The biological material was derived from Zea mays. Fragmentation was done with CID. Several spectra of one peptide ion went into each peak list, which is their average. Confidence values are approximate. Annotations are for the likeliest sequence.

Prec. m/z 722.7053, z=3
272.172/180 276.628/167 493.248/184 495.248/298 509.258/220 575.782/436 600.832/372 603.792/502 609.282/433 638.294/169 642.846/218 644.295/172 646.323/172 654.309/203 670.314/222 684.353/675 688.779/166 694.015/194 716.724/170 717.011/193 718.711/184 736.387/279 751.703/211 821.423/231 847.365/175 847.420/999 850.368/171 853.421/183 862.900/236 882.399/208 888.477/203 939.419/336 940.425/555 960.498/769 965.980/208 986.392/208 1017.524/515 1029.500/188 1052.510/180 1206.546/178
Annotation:
* 609.28 = y5
* 882.40 = y7 +C(+57.02)L
* 939.42 = y8 +G
* 1052.51 = y9 +I
* 1206.55 = y11 +GP
* 603.79 = y11++
* 684.35 = b6
* 847.42 = b7 +Y
* 960.50 = b8 +L
* 1017.52 = b9 +G
* 509.26 = b9++
* 642.85 = b12++ +PIG
* 940.43 = y17-NH3++
* 821.42 = b15-NH3++
* 717.01 = prec-NH3+++
Proposed peptide: RIEN(+0.98)GIYLGPIGC(+57.02)LTFEGR [probable, 90%]
Calculated monoisotopic mass: 2165.0939 Da
Explained intensity: 54%
Bond coverage: 8 of 18
Order not fixed by the main ion series: R1-I6, C13-L14, T15-R19